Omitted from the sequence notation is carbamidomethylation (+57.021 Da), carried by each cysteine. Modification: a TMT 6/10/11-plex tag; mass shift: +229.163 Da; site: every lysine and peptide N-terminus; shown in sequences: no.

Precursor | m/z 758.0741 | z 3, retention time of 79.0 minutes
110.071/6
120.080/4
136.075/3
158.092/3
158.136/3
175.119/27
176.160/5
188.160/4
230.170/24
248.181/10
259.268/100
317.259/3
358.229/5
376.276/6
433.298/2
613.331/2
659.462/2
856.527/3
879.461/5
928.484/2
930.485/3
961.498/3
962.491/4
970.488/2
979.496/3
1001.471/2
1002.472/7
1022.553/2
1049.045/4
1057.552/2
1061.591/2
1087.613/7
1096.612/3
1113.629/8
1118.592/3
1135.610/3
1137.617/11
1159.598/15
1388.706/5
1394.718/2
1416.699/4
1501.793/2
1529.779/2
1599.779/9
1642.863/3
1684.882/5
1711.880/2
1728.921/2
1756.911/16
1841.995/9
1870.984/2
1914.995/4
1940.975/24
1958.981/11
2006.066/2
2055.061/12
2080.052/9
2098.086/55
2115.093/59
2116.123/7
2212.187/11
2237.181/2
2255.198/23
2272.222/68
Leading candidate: QFCKDQELLNILDR with a sodium ion in place of a proton (+21.982 Da) (unlocalised) [fairly confident]
From protein: Spore coat protein F-like protein YhcQ (yhcQ, P54601)
Location: 51-64
Species: Bacillus subtilis
Observed mass: 2271.200 Da
Peak identities: y1 = 175.119; y7 = 856.527; y9 = 1113.629; y13 = 1914.995; b1 = 358.229; b5 = 1159.598; b7 = 1416.699; b8 = 1529.779; b9 = 1642.863; b10 = 1756.911; y1-NH3 = 158.092; y5-NH3 = 613.331; y9-NH3 = 1096.612; a7 = 1388.706; a8 = 1501.793; a10 = 1728.921; parent = 2272.222; Imm-F = 120.080; tag ion = 230.170

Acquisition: Species sampled: Bacillus subtilis PY79. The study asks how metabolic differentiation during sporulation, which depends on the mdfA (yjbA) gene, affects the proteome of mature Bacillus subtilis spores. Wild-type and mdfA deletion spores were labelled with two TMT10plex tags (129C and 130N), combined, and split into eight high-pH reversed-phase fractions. Experimental condition: strain: PY79; material: mature spores; extract: high pH reversed-phase peptide fraction; fraction: 5. Peptides were produced with trypsin as the protease. Instrument | Orbitrap Fusion.